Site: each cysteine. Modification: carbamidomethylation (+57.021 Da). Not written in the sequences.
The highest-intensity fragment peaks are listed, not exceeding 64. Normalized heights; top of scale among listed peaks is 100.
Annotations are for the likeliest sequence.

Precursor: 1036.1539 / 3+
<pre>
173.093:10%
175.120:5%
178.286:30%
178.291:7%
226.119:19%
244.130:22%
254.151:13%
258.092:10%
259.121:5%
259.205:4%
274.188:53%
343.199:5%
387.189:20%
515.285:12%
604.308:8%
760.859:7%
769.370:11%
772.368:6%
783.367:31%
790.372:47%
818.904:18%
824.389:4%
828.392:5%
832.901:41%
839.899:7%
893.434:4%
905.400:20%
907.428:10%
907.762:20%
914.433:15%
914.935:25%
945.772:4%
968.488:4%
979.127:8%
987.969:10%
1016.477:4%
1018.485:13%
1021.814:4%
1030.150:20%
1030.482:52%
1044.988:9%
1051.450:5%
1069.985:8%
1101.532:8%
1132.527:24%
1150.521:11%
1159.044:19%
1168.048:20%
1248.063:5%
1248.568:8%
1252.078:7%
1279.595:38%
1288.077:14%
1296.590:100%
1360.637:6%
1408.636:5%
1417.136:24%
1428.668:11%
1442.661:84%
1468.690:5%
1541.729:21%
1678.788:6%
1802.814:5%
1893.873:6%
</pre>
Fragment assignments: 175.120 (y1 +R) | 274.188 (y2 +V) | 604.308 (y5 +QSD) | 790.372 (y7 +GE) | 905.400 (y8 +D) | 1018.485 (y9 +L) | 1132.527 (y10 +N) | 1279.595 (y11 +F) | 1442.661 (y12 +Y) | 1541.729 (y13 +V) | 1678.788 (y14 +H) | 839.899 (y14++) | 1893.873 (y16 +TN) | 1069.985 (y18++ +NM) | 1168.048 (y20++ +PV) | 1248.063 (y21++ +C) | 1296.590 (y22++ +P) | 1360.637 (y23++ +K) | 945.772 (y24+++ +D) | 173.093 (b2 +AT) | 387.189 (b4 +VD) | 515.285 (b5 +K) | 772.368 (b7 +PC) | 968.488 (b9 +PV) | 1428.668 (b13) | 783.367 (b14++ +H) | 832.901 (b15++ +V) | 914.433 (b16++ +Y) | 987.969 (b17++ +F) | 1044.988 (b18++ +N) | 1101.532 (b19++ +L) | 1159.044 (b20++ +D) | 1252.078 (b22++ +GE) | 1417.136 (b25++ +QSD) | 1288.077 (y22-NH3++) | 254.151 (b3-H2O) | 824.389 (b15-NH3++) | 1408.636 (b25-NH3++) | 1030.150 (prec-H2O+++) | 1030.482 (prec-NH3+++) | 244.130 (int(DK)) | 258.092 (int(PC)) | 343.199 (int(VDK)) | 914.935 (b16++ iso1) | 1248.568 (y21++ iso1)
Match: ATVDKPCPVNMTNHVYFNLDGEQSDVR
P(correct): 99%
Modified residues: only the fixed ones
Formula: C132H204N38O45S2
Calculated mass: 3105.4284 Da
Precursor error: +3.7 ppm
Backbone bonds with an ion: 19 of 26
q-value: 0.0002
Protein match: Aldose 1-epimerase (galM, P0A9C3)
Organism: Escherichia coli
Neutral mass: 3105.440 Da
Order not shown by the fragments: A1-T2, P8-V9, N10-M11, T12-N13, G21-E22, Q23-D25

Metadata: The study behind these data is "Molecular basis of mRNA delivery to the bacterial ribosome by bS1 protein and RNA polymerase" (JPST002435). In terms of species, the sample is from Escherichia coli. The sample: fraction: peptide SEC fraction 7. The sample was digested using trypsin. MS/MS on Orbitrap Fusion Lumos, fragmentation by HCD.